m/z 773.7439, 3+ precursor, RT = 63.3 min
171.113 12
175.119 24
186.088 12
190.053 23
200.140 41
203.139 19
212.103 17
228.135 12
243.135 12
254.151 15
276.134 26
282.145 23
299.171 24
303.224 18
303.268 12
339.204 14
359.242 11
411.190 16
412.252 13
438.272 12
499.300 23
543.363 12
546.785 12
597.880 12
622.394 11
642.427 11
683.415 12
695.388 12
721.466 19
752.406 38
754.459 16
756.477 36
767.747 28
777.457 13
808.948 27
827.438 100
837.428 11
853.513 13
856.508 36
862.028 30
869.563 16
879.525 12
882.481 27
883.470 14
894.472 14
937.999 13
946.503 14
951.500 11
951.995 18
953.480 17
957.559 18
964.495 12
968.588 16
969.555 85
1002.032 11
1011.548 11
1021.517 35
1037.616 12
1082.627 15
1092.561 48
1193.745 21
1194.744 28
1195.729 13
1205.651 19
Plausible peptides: {"QGLEQFINK(prop)IAGHPLAQNER": 0.90}
Modifications: propionylation on K9 | Precursor mass error: -1.4 ppm | Matched intensity: 39% | Backbone bonds with an ion: 14 of 19 | Taxon: Homo sapiens | Precursor neutral mass: 2318.210 Da
Identified fragments: y1 175.119 | b2 186.088 | b3-NH3 282.145 | b3 299.171 | b4-NH3 411.190 | y10^2+ 546.785 | y12^2+ 695.388 | y13^2+ 752.406 | parent-H2O^3+ 767.747 | y14^2+ 808.948 | y7 827.438 | y15^2+ 882.481 | y16-NH3^2+ 937.999 | y16^2+ 946.503 | b17^2+ 951.500 | b17^2+ isotope 951.995 | y8 964.495 | y17-H2O^2+ 1002.032 | y9 1021.517 | y10 1092.561 | y11 1205.651

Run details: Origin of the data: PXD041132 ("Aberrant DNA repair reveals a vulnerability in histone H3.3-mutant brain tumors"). The sample comes from Homo sapiens. Experimental condition: strain: U2OS; material: cells (histone gel bands from total extract). The digesting enzyme was trypsin. Fragmentation by HCD; spectra measured on Q Exactive HF.